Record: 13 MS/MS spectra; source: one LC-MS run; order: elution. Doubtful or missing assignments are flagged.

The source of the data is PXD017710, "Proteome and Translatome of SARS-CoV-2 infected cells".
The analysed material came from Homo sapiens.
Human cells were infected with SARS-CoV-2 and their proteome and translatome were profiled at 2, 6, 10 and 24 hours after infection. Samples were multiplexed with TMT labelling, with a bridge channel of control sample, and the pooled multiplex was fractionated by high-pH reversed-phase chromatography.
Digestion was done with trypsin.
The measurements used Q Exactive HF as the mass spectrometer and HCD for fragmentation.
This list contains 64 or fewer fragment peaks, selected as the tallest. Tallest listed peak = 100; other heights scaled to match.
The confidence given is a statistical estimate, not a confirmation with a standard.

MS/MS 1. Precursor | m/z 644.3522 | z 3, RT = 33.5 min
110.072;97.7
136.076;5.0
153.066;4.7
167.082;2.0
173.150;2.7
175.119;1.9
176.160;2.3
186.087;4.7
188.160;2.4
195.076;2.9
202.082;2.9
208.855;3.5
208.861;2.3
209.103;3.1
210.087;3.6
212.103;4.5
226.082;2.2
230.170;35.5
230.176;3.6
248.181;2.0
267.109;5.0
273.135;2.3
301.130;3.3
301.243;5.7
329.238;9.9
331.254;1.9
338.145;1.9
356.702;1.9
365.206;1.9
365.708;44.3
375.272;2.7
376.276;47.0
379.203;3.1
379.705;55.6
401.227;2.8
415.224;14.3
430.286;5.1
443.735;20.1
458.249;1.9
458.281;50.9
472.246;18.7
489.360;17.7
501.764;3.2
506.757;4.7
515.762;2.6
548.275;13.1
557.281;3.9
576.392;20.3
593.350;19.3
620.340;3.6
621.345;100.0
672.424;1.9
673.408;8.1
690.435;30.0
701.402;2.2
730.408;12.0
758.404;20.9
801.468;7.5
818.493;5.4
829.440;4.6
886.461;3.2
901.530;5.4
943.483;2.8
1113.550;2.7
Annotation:
immonium H	110.07
immonium Y	136.08
int AGG	186.09
int NS	202.08
int HA	209.10
int T[Dehydrated]Q	212.10
cleaved tag	230.17
int YH-CO	273.14
int YH	301.13
a1	301.24
b1	329.24
y1	376.28
b4^2	379.71
b5^2	415.22
a2	430.29
b6^2	443.74
b2	458.28
b7^2	472.25
y2	489.36
b8-H2O^2	506.76
b8^2	515.76
b9-H2O^2	548.28
b9^2	557.28
y3	576.39
a3	593.35
b3	621.35
y4-H2O	672.42
y4-NH3	673.41
y4	690.44
a4	730.41
b4	758.40
y5-NH3	801.47
y5	818.49
b5	829.44
b6	886.46
y6	901.53
b7	943.48
b9	1113.55
Putative IDs:
  [TMT6plex]-VEYHAGGST[Dehydrated]QNSIK[TMT6plex] (60%)
  [TMT6plex]-VEYHAGGS[Dehydrated]TQNSIK[TMT6plex] (30%)
Protein: Adenosine kinase (ADK, P55263) | Organism: Homo sapiens | Measured neutral mass: 1930.035 Da

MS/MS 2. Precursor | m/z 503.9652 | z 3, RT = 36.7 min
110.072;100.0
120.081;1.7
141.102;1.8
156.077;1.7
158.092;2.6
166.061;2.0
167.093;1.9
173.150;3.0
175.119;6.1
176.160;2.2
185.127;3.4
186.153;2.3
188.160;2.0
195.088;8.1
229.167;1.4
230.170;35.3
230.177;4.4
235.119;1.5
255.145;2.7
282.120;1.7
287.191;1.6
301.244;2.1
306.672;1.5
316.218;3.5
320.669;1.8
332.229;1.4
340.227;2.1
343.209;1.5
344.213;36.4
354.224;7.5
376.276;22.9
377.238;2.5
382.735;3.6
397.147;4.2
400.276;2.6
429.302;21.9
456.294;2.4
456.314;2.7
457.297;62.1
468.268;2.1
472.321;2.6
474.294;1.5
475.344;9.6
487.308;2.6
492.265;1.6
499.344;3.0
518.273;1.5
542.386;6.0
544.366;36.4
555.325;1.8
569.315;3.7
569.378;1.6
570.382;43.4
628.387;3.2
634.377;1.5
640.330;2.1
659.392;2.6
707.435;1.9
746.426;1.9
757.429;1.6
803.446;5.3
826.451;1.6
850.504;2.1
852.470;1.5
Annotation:
immonium H	110.07
int HG-CO	167.09
int HG	195.09
cleaved tag	230.17
int HGS	282.12
a1	316.22
b1	344.21
b4^2	354.22
y1	376.28
b5^2	382.74
int HGSD	397.15
a2	429.30
b2	457.30
y2	475.34
b8^2	518.27
a3	542.39
y3	544.37
b3	570.38
y4	659.39
b4	707.44
y5	746.43
y6	803.45
Putative IDs:
  [TMT6plex]-NIIHGSDS[Dehydrated]VK[TMT6plex] (90%)
Mods: a TMT 6/10/11-plex tag on the N-terminus, dehydration on S8 and a TMT 6/10/11-plex tag on K10 | Molecular formula: C61[13C]8H114N16[15N]2O19 | Cleavages seen: 9 of 9 | Measured neutral mass: 1508.874 Da | Order not fixed by the main ion series: none

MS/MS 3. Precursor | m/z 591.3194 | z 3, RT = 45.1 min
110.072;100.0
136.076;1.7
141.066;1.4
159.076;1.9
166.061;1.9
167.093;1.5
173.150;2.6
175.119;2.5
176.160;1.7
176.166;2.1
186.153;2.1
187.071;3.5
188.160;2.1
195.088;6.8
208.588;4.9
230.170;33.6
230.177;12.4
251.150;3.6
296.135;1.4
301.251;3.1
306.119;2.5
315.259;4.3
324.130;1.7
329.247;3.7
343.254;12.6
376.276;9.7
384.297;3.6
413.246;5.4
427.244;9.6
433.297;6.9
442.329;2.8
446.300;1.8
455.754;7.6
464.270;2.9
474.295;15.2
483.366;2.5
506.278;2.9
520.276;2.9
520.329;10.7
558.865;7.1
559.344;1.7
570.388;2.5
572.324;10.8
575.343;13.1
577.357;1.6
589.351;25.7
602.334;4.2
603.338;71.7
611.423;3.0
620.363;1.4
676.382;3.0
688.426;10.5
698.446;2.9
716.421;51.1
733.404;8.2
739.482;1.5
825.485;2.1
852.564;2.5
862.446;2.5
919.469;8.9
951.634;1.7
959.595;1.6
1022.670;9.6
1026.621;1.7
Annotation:
immonium H	110.07
int GE-CO	159.08
int HG-CO	167.09
int GE	187.07
int HG	195.09
cleaved tag	230.17
int LH	251.15
int HGE-H2O	306.12
a1	315.26
int HGE	324.13
b1	343.25
y1	376.28
b5^2	427.24
y2	433.30
a2	446.30
b6^2	455.75
b2	474.30
b7^2	520.28
y3	520.33
y4-NH3	572.32
a3	575.34
y4	589.35
b3	603.34
y5	676.38
a4	688.43
b4	716.42
y6	733.40
y7	862.45
y8	919.47
Putative IDs:
  [TMT6plex]-LMELHGEGSS[Dehydrated]SGK[TMT6plex] (85%)
  none of these (15%)
Mods: a TMT 6/10/11-plex tag on the N-terminus, dehydration on S10 and a TMT 6/10/11-plex tag on K13 | Molecular formula: C70[13C]8H128N18[15N]2O24S | Cleavages seen: 12 of 12 | Protein: Small ribosomal subunit protein eS1 (RPS3A, P61247) | Organism: Homo sapiens | Measured neutral mass: 1770.936 Da | Order not fixed by the main ion series: none

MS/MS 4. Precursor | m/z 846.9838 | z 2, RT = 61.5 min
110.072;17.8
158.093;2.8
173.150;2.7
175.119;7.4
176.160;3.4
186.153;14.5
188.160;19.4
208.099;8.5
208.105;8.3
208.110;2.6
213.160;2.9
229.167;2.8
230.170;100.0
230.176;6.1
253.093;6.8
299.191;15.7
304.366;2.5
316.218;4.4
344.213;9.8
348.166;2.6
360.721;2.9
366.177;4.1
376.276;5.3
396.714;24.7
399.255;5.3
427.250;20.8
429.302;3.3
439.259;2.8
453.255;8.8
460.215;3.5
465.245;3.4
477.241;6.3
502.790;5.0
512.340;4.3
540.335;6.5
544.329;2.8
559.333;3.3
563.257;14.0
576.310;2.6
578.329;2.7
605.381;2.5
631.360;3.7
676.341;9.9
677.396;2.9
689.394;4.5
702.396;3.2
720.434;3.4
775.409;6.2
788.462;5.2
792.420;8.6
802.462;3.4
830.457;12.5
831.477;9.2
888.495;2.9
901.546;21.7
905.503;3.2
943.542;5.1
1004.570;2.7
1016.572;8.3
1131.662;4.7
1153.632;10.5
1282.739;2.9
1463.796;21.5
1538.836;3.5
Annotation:
immonium H	110.07
y1-NH3	158.09
y1	175.12
cleaved tag	230.17
b1	299.19
int IHD	366.18
a2	399.26
b2	427.25
y5-NH3	460.22
int HDIV	465.25
y5	477.24
b7^2	502.79
a3	512.34
b3	540.34
b8^2	559.33
y6	576.31
b4	677.40
y7	689.39
y8	788.46
b5	792.42
y9	901.55
b6	905.50
b7	1004.57
y10	1016.57
y11	1153.63
Putative IDs:
  [TMT6plex]-S[Dehydrated]QIHDIVLVGGSTR (90%)
Mods: a TMT 6/10/11-plex tag on the N-terminus and dehydration on S1 | Molecular formula: C71[13C]4H126N21[15N]O22 | Cleavages seen: 10 of 13 | Protein: Heat shock cognate 71 kDa protein (HSPA8, P11142) | Organism: Homo sapiens | Measured neutral mass: 1691.953 Da | Order not fixed by the main ion series: G10-T13

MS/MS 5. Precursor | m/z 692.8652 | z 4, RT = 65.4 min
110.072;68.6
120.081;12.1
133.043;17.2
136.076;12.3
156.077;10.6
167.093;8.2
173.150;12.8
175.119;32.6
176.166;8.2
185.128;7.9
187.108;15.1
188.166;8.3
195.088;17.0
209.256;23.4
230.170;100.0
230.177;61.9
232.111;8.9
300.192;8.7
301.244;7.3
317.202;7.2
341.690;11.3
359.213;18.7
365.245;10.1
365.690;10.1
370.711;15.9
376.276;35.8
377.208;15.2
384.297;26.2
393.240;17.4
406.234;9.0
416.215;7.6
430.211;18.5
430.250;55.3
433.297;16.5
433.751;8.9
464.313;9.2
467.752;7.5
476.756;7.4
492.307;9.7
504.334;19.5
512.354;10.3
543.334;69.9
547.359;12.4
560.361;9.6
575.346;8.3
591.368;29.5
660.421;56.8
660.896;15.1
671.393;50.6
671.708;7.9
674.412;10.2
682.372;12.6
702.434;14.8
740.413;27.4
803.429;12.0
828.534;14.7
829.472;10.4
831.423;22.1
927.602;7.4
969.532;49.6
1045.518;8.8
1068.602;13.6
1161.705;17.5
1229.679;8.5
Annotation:
immonium H	110.07
immonium C(cam)	133.04
cleaved tag	230.17
int SVL	300.19
b1	359.21
y1	376.28
y6-H2O^2	406.23
b2	430.25
y2	433.30
y8-NH3^2	476.76
y3	504.33
b3	543.33
y4	591.37
b4	671.39
a5	803.43
y6	829.47
b5	831.42
y8	969.53
b7	1045.52
y9	1068.60
Putative IDs:
  [TMT6plex]-EAIQC[Carbamidomethyl]VDNNQSVLVS[Dehydrated]AHTSAGK[TMT6plex] (55%)
  [TMT6plex]-EAIQC[Carbamidomethyl]VDNNQSVLVSAHT[Dehydrated]SAGK[TMT6plex] (35%)
  none of these (10%)
Protein: Exosome RNA helicase MTR4 (MTREX, P42285) | Organism: Homo sapiens | Measured neutral mass: 2767.432 Da

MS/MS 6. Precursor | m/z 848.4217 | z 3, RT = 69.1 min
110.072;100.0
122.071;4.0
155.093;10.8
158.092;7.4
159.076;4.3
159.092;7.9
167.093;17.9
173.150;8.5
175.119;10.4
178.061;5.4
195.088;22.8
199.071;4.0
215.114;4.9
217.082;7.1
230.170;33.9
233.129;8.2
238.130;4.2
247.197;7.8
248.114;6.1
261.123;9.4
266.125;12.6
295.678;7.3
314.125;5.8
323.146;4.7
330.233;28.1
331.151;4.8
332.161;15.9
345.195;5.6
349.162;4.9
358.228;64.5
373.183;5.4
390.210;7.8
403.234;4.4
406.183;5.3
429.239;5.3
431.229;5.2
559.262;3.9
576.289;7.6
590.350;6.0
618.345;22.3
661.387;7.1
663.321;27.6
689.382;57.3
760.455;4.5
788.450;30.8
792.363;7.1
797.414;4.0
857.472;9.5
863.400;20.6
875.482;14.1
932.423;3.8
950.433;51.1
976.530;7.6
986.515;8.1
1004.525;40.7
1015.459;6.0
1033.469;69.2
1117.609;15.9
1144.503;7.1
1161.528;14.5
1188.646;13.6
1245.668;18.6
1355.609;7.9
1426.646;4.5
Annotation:
immonium H	110.07
y1-NH3	158.09
int SA	159.08
immonium W	159.09
int GH-CO	167.09
y1	175.12
int GH	195.09
int SE-H2O	199.07
y2-NH3	215.11
int SE	217.08
cleaved tag	230.17
int PY-CO	233.13
int HQ-CO	238.13
int PY	261.12
int HQ	266.13
int GHQ	323.15
a1	330.23
int HQT[Dehydrated]-H2O	331.15
y6^2	332.16
int HQT[Dehydrated]	349.16
b1	358.23
y4-NH3	373.18
y4	390.21
int GHQT[Dehydrated]	406.18
int PYAV	431.23
y5-NH3	559.26
y5	576.29
a3	590.35
b3	618.35
a4	661.39
y6	663.32
b4	689.38
a5	760.46
b5	788.45
y7	792.36
b13^2	797.41
b6-H2O	857.47
y8	863.40
b6	875.48
y9-H2O	932.42
y9	950.43
a7	976.53
b7-H2O	986.52
b7	1004.53
y10-H2O	1015.46
y10	1033.47
b8	1117.61
y11-NH3	1144.50
y11	1161.53
b9	1188.65
b10	1245.67
y13	1355.61
y14	1426.65
Putative IDs:
  [TMT6plex]-QPYAVSELAGHQT[Dehydrated]SAESWGTGR (85%)
  none of these (15%)
Mods: a TMT 6/10/11-plex tag on the N-terminus and dehydration on T13 | Molecular formula: C108[13C]4H168N31[15N]O36 | Cleavages seen: 18 of 21 | Protein: Large ribosomal subunit protein uL4 (RPL4, P36578) | Organism: Homo sapiens | Measured neutral mass: 2542.243 Da | Order not fixed by the main ion series: P2-Y3, G19-G21

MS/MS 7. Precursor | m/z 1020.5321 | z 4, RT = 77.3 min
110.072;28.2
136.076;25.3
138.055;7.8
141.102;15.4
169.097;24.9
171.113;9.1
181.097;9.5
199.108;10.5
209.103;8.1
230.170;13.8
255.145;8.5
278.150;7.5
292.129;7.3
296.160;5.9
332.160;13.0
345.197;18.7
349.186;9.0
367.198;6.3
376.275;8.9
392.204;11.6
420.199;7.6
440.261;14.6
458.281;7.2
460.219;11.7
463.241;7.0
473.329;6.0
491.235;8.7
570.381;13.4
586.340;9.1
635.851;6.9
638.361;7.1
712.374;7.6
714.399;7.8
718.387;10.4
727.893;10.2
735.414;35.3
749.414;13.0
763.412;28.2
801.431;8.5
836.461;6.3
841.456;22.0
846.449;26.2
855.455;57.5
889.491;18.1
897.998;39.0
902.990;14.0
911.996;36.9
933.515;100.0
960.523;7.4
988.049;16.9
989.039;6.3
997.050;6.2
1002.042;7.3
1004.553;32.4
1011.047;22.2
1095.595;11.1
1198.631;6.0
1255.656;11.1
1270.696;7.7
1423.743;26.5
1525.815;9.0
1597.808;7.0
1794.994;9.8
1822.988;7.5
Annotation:
immonium H	110.07
immonium Y	136.08
int AP-CO	141.10
int AP	169.10
int PT-CO	171.11
int PT-H2O	181.10
int PT	199.11
int HA	209.10
cleaved tag	230.17
y2-NH3	255.15
int PTP-H2O	278.15
int YQ	292.13
int PTP	296.16
int PAY	332.16
b1	345.20
int PTPA	367.20
int PAGGH	420.20
y4	440.26
b2	458.28
int PAYQ	460.22
int PAGGHA	491.24
b3	586.34
b9^2	635.85
y6	638.36
y15^2	712.37
b4	714.40
y7-NH3	718.39
b11^2	727.89
y7	735.41
b12^2	763.41
b5	801.43
y8	836.46
b14-H2O^2	846.45
b14^2	855.46
b15-H2O^2	902.99
b15^2	912.00
y9	933.52
b16^2	960.52
b17-H2O^2	1002.04
y10	1004.55
b17^2	1011.05
y12	1198.63
y13	1255.66
b9	1270.70
y15	1423.74
b12	1525.82
y17	1597.81
a15	1794.99
b15	1822.99
Putative IDs:
  [TMT6plex]-DLQQSIAREPSAPSIPTPAYQSSPAGGHAPTPPTPAPR via the M+2 peak (98%)
Mods: a TMT 6/10/11-plex tag on the N-terminus | Molecular formula: C176[13C]4H283N50[15N]O57 | Cleavages seen: 22 of 37 | Protein: Programmed cell death 6-interacting protein (PDCD6IP, Q8WUM4) | Organism: Homo sapiens | Measured neutral mass: 4078.099 Da (M+2 peak) | Order not fixed by the main ion series: I6-E9, P10-S11, P13-S14, P18-Q21, P24-A25, G27-H28, P33-T34, P35-R38

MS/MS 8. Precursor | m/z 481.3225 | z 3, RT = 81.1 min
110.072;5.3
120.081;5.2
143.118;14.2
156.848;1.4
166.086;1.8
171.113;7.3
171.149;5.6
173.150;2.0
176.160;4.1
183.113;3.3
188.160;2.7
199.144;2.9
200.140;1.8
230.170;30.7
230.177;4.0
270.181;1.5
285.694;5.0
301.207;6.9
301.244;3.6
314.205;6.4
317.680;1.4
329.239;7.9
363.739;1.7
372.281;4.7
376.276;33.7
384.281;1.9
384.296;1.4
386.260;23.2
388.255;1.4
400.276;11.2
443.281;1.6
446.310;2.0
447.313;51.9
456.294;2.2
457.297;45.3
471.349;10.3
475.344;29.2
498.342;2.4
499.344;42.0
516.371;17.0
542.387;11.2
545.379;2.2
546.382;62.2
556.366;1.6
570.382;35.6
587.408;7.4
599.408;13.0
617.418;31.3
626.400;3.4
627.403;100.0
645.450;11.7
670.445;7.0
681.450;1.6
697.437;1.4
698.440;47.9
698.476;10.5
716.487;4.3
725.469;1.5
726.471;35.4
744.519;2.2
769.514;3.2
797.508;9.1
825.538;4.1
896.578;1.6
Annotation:
int GL-CO	143.12
int GL	171.11
int VV-CO	171.15
int VV	199.14
cleaved tag	230.17
int VVA	270.18
a1	301.24
b1	329.24
b2	386.26
y2	447.31
a3	471.35
b3	499.34
y3	546.38
y4-H2O	599.41
y4	617.42
b4	627.40
a5	698.48
y5	716.49
b5	726.47
b6	825.54
b7	896.58
Putative IDs:
  [TMT6plex]-VGLQVVAVK[TMT6plex]A (99%)
Mods: a TMT 6/10/11-plex tag on the N-terminus and a TMT 6/10/11-plex tag on K9 | Molecular formula: C61[13C]8H122N14[15N]2O16 | Cleavages seen: 8 of 9 | Protein: 60 kDa heat shock protein, mitochondrial (HSPD1, P10809) | Organism: Homo sapiens | Measured neutral mass: 1440.946 Da | Order not fixed by the main ion series: K9-A10

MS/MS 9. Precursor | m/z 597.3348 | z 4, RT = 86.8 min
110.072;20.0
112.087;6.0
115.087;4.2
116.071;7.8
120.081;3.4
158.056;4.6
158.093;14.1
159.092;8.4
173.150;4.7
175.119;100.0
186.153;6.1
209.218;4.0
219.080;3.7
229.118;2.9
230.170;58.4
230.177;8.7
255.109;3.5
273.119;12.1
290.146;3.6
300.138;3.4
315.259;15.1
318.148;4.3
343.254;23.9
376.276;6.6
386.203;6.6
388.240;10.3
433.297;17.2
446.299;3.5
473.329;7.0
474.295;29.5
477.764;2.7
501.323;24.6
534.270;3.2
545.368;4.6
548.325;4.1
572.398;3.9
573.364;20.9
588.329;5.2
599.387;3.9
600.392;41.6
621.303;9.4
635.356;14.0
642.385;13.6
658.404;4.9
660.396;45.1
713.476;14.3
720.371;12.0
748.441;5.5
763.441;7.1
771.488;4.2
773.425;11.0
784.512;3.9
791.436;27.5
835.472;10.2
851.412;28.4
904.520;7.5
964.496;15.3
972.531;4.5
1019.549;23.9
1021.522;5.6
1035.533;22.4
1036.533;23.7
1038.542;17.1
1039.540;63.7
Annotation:
immonium H	110.07
immonium W	159.09
cleaved tag	230.17
y1	376.28
b2	388.24
y2	433.30
a3	473.33
y7-H2O^2	477.76
b3	501.32
y3	548.33
a4	572.40
b4	600.39
y4	635.36
b5	713.48
y5	748.44
b6	784.51
y6	835.47
y7	972.53
Putative IDs:
  [TMT6plex]-GTIVLASPGWTTHSISDGK[TMT6plex] via the M+1 peak (99%)
Mods: a TMT 6/10/11-plex tag on the N-terminus and a TMT 6/10/11-plex tag on K19 | Molecular formula: C101[13C]8H175N25[15N]2O32 | Cleavages seen: 12 of 18 | Protein: Prostaglandin reductase 1 (PTGR1, Q14914) | Organism: Homo sapiens | Measured neutral mass: 2385.310 Da (M+1 peak) | Order not fixed by the main ion series: G1-T2, S7-T12

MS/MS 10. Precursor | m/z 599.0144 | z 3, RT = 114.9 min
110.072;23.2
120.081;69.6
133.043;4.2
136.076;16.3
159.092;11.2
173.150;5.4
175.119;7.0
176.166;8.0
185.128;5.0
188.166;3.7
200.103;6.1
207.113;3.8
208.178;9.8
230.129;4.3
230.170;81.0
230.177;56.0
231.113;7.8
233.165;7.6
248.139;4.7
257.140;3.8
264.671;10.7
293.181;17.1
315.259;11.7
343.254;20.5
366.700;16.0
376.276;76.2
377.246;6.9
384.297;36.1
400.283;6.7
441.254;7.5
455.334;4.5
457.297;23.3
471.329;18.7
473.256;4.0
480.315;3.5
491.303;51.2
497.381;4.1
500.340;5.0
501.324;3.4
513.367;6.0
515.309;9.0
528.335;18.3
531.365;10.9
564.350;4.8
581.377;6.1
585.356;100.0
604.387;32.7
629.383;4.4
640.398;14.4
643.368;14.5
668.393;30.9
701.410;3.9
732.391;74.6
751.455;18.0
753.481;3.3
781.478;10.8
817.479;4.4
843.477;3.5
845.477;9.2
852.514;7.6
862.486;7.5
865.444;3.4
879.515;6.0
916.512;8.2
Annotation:
immonium F	120.08
int LA	185.13
int AQ	200.10
cleaved tag	230.17
a1	315.26
b1	343.25
y1	376.28
b2	457.30
y2	491.30
a3	500.34
b3	528.34
b4	585.36
y3	604.39
b5-CH4SO	668.39
b5	732.39
y4	751.46
b6-CH4SO	781.48
a6	817.48
b6	845.48
b7-CH4SO	852.51
y5-NH3	862.49
y5	879.52
b7	916.51
Putative IDs:
  [TMT6plex]-INAGM[Oxidation]LAQFIDK[TMT6plex] (99%)
Mods: a TMT 6/10/11-plex tag on the N-terminus, oxidation on M5 and a TMT 6/10/11-plex tag on K12 | Molecular formula: C75[13C]8H137N17[15N]2O22S | Cleavages seen: 11 of 11 | Protein: Replication protein A 14 kDa subunit (RPA3, P35244) | Organism: Homo sapiens | Measured neutral mass: 1794.021 Da | Order not fixed by the main ion series: none

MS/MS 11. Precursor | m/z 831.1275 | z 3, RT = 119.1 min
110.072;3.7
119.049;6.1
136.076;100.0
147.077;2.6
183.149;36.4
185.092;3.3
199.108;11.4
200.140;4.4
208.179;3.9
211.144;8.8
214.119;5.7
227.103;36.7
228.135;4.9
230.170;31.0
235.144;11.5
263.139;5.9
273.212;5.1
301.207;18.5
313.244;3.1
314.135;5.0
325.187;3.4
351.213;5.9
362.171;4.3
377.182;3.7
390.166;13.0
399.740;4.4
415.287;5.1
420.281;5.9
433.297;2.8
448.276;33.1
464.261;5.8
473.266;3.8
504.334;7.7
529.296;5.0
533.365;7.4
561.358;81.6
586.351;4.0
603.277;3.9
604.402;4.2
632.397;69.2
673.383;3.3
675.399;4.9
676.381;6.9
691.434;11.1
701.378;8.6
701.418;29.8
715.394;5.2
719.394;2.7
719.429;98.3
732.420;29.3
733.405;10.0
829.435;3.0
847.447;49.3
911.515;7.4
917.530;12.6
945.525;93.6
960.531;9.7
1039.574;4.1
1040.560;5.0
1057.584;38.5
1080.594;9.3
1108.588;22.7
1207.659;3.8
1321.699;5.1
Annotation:
immonium Y	136.08
y1	147.08
int LP-CO	183.15
int SP	185.09
int PE-CO	199.11
int NL-CO	200.14
int LP	211.14
int VN	214.12
int PE	227.10
int NL	228.14
cleaved tag	230.17
int YV-CO	235.14
int YV	263.14
a1	273.21
b1	301.21
int SPE	314.14
int NLP	325.19
int YVN	377.18
int PEY	390.17
int GK[TMT6plex]	415.29
a2	420.28
b2	448.28
y2	504.33
y8^2	529.30
a3	533.37
b3	561.36
int GNGK[TMT6plex]	586.35
int PEYVN	603.28
a4	604.40
b4	632.40
y4	675.40
a5	691.43
b5-H2O	701.42
y5-NH3	715.39
b5	719.43
y5	732.42
y13-H2O^2	829.44
y6	847.45
a7	917.53
b7	945.53
y7	960.53
y8-NH3	1040.56
y8	1057.58
a8	1080.59
b8	1108.59
b9	1207.66
b10	1321.70
Putative IDs:
  [TMT6plex]-AFLASPEYVNLPIN[Deamidated]GNGK[TMT6plex]Q (80%)
  [TMT6plex]-AFLASPEYVNLPINGN[Deamidated]GK[TMT6plex]Q (15%)
Protein: Glutathione S-transferase P (GSTP1, P09211) | Organism: Homo sapiens | Measured neutral mass: 2490.361 Da

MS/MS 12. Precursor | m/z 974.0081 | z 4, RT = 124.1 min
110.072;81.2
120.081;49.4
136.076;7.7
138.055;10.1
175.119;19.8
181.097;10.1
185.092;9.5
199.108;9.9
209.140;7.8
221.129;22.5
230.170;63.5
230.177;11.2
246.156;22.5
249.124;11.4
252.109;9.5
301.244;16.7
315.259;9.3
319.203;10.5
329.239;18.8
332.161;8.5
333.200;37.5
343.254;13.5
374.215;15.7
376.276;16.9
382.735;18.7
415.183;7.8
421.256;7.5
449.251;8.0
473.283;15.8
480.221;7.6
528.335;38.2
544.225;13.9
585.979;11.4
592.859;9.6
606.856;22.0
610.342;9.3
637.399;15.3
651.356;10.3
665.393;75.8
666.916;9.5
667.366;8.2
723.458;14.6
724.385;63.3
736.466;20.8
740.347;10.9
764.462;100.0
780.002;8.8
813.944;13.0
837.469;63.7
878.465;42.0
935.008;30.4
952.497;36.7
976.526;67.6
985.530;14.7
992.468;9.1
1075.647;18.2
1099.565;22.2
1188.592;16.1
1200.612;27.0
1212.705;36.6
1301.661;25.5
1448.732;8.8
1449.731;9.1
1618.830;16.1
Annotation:
immonium H	110.07
immonium F	120.08
y1	175.12
int PT-H2O	181.10
int PT	199.11
int TF-CO	221.13
cleaved tag	230.17
y2	246.16
int TF	249.12
int GGH	252.11
a1	315.26
b4^2	333.20
b1	343.25
y3	374.22
b5^2	382.74
int PTSE	415.18
int PTLH	449.25
y4	473.28
b3	528.34
int PTSEE	544.23
b14^3	585.98
b9^2	606.86
y5	610.34
a4	637.40
b4	665.39
y6	667.37
y7	724.39
a5	736.47
b5	764.46
b13^2	813.94
y8	837.47
b14^2	878.47
b15^2	935.01
y9	952.50
b16-H2O^2	976.53
b16^2	985.53
b8	1075.65
y10	1099.57
y22-H2O^2	1188.59
y11	1200.61
b9	1212.71
y12	1301.66
y13	1448.73
y13 13C	1449.73
Putative IDs:
  [TMT6plex]-LGQHVPTLHPTSEELTIAGMTFTTFDLGGHVQAR via the M+2 peak (99%)
Mods: a TMT 6/10/11-plex tag on the N-terminus | Molecular formula: C170[13C]4H273N46[15N]O52S | Cleavages seen: 23 of 33 | Protein: Small COPII coat GTPase SAR1B (SAR1B, Q9Y6B6) | Organism: Homo sapiens | Measured neutral mass: 3892.003 Da (M+2 peak) | Order not fixed by the main ion series: G2-Q3, P6-L8, P10-E13, I17-T21

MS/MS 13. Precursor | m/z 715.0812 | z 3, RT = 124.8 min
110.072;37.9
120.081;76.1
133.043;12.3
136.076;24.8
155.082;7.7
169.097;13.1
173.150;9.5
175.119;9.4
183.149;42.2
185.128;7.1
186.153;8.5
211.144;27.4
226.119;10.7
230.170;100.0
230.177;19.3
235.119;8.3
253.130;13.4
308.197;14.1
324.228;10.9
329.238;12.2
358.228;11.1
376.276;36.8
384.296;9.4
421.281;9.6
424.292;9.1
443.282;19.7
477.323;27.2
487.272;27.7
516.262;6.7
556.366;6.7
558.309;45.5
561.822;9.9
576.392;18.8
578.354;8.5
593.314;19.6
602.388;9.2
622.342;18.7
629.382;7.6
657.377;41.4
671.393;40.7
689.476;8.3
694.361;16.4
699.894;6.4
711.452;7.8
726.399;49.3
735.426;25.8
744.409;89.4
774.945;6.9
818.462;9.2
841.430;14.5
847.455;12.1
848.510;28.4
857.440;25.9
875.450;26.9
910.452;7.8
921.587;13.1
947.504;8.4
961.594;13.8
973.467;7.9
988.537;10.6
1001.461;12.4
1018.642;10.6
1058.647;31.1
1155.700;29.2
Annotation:
immonium H	110.07
int IP-CO	183.15
int IP	211.14
cleaved tag	230.17
y2-H2O	235.12
y2	253.13
int IPP	308.20
int PLL	324.23
b1	358.23
int IPPL	421.28
b2	487.27
b3	558.31
y10^2	578.35
y5	622.34
a4	629.38
b4	657.38
b5-H2O	726.40
y6	735.43
b5	744.41
a6	847.46
y7	848.51
b6-H2O	857.44
b6	875.45
y8	961.59
b7	988.54
y9	1058.65
y10	1155.70
Putative IDs:
  [TMT6plex]-QEAVSMIPPLLLNVRPH (99%)
Mods: a TMT 6/10/11-plex tag on the N-terminus | Molecular formula: C94[13C]4H164N25[15N]O25S | Cleavages seen: 13 of 16 | Protein: RNA cytosine C(5)-methyltransferase NSUN2 (NSUN2, Q08J23) | Organism: Homo sapiens | Measured neutral mass: 2142.222 Da | Order not fixed by the main ion series: N13-R15, P16-H17